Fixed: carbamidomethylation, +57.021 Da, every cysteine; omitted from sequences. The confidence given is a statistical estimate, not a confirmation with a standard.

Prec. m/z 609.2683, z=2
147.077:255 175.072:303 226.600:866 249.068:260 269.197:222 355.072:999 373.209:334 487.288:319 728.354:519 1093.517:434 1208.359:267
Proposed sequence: SSSNNPEEPEK, good, 90%
Formula: C48H76N14O23
Calculated monoisotopic mass: 1216.5208 Da
Matched intensity: 30%
Protein's organism: Arabidopsis thaliana
Peak identities: 147.077 -> a2, 175.072 -> b2, 373.209 -> y3, 728.354 -> y6

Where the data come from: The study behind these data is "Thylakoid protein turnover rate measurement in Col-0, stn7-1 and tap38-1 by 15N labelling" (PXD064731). Material from Arabidopsis thaliana was analysed. Experimental condition: strain: Col-0; genotype: wild type; treatment: 15N metabolic labelling. The protein sample was treated with trypsin for digestion. Which instrument and fragmentation? Orbitrap Exploris 240 and HCD.